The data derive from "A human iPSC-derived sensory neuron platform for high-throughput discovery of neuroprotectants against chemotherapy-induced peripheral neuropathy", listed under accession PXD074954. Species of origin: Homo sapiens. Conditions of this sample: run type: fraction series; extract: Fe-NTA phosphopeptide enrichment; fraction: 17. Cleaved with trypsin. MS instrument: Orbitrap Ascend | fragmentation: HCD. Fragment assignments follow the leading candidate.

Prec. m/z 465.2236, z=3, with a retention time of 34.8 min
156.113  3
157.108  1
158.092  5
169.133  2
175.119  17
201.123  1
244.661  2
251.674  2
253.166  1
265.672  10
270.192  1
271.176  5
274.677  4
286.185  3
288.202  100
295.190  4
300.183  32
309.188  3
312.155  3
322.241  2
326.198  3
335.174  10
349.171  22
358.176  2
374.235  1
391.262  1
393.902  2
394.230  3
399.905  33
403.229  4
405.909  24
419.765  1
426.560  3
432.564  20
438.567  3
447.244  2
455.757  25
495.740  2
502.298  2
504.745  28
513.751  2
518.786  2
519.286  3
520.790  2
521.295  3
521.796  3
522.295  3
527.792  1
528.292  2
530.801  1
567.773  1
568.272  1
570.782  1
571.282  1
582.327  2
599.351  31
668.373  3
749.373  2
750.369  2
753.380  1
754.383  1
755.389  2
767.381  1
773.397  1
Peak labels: 288.202: y2; 300.183: y5(2+); 599.351: y5; 504.745: b6-98(2+); 349.171: b3-98(2+); 432.564: precursor-98(3+); 175.119: y1; 265.672: b2-98(2+); 271.176: y2-17; 158.092: y1-17; 403.229: y3; 668.373: y6-98; 312.155: internal PVD; 582.327: y5-17; 502.298: y4; 270.192: y2-18; 157.108: y1-18
Call: [TMTpro]-S[Phospho]RS[Phospho]PVDLR 99%
Precursor error: +0.1 ppm
Bonds covered: 5 of 7
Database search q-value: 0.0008
From protein: Serine/threonine-protein kinase PRP4 homolog (PRP4K, Q13523)
Location: 292-299
Species: Homo sapiens
Precursor neutral mass: 1392.649 Da
Order taken from the database: S1-S3